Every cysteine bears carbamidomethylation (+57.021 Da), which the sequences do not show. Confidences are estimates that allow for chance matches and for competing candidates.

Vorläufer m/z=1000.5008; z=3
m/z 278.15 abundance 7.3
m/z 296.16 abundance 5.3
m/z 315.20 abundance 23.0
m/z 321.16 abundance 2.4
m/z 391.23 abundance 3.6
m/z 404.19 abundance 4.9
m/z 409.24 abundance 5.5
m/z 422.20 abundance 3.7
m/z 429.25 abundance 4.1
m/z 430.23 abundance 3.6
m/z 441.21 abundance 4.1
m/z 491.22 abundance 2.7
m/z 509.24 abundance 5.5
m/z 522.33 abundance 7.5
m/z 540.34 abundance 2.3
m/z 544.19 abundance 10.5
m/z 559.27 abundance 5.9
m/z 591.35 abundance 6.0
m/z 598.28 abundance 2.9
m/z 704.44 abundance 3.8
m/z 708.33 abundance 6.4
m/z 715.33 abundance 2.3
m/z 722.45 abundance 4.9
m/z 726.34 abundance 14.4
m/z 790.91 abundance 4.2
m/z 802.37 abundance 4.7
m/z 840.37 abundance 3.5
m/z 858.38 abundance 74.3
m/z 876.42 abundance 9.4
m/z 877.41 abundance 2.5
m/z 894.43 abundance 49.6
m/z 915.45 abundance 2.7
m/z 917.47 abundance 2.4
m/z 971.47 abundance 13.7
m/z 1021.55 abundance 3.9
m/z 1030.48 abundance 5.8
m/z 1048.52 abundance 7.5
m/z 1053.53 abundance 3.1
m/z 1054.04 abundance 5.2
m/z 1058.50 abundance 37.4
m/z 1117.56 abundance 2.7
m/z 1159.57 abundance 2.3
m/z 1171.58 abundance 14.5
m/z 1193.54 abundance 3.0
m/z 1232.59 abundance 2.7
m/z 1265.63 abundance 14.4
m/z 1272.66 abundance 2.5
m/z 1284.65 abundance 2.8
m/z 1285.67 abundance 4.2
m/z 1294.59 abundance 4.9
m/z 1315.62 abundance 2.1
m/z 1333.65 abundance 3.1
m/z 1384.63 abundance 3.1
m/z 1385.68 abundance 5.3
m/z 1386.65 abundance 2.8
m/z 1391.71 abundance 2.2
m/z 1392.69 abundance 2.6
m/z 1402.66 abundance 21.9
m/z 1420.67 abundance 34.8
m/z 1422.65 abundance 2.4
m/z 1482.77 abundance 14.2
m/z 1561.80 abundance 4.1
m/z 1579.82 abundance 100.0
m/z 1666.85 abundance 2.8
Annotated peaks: 315.20 (y3 +PAK); 430.23 (y4 +D); 559.27 (y5 +E); 858.38 (y8 +PSD); 971.47 (y9 +L); 1058.50 (y10 +S); 1171.58 (y11 +L); 1284.65 (y12 +L); 1482.77 (y14 +PT); 1579.82 (y15 +P); 1666.85 (y16 +S); 1053.53 (y21++); 1265.63 (y25++); 598.28 (b6); 726.34 (b7 +Q); 894.43 (b9 +PA); 1048.52 (b11 +PG); 1232.59 (b13 +PS); 1333.65 (b14 +T); 1420.67 (b15 +S); 840.37 (y8-H2O); 1561.80 (y15-H2O); 708.33 (b7-H2O); 876.42 (b9-H2O); 877.41 (b9-NH3); 1030.48 (b11-H2O); 1315.62 (b14-H2O); 1402.66 (b15-H2O); 278.15 (int PTP-H2O); 296.16 (int PTP); 409.24 (int PPTL); 441.21 (int PSQQ); 522.33 (int PPTLL); 544.19 (int PSDED)
Sequence: SPTPSQQPAPGPSTSPPTLLSLPSDEDPAK
Probability: 0.99
Modifications: none | Elemental formula: C130H207N33O48 | Calculated mass: 2998.4771 Da | Error: +1.1 ppm | Share of listed intensity explained: 83% | Backbone bonds with an ion: 17 of 29 | From protein: MINDY deubiquitinase domain-containing protein (SMACR_04097, A0A8S8ZK77) | Position in protein: 229-258 | Protein's organism: Sordaria macrospora | Neutral mass: 2998.481 Da | Stretches of unproven order: S1-S5, P8-A9, P10-G11, P12-S13, P17-T18, P23-D25, P28-K30

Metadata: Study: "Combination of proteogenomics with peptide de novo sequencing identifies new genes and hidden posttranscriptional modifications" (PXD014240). Origin (species): Sordaria macrospora. Conditions of this sample: strain: R19027 (wild type); genotype: wild type; genome: PRJNA391581; material: mycelium; time: 7 days; medium: BMM liquid medium; method: trypsin digestion, pH 8. The digesting enzyme was trypsin.